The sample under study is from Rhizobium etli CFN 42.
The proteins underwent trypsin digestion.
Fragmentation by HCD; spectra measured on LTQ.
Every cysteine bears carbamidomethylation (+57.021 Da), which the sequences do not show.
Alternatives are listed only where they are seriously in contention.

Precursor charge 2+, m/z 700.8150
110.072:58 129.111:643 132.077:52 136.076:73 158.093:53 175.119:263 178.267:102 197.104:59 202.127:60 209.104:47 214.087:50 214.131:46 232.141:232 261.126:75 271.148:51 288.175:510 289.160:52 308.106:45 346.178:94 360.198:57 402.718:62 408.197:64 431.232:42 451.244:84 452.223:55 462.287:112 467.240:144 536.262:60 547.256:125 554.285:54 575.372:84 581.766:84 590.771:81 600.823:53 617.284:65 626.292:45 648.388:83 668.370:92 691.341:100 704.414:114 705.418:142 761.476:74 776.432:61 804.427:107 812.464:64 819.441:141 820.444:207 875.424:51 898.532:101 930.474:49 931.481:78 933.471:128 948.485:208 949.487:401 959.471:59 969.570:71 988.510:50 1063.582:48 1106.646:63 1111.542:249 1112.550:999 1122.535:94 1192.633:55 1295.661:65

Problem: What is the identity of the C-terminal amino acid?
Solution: M = methionine.

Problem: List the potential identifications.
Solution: GRPGWHIECSAM
Conf.: 99%
Close rivals: none in contention

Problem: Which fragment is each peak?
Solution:
110.072	immonium H
197.104	b2-NH3
214.131	b2
346.178	b6²⁺
402.718	b7²⁺
467.240	b8²⁺
547.256	b9²⁺
554.285	b5
581.766	b10-H2O²⁺
590.771	b10²⁺
617.284	b11-H2O²⁺
626.292	b11²⁺
691.341	b6
776.432	a7
804.427	b7
933.471	b8

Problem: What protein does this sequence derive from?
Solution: Cysteine--tRNA ligase (cysS, Q2KAA8), residues 213 to 224.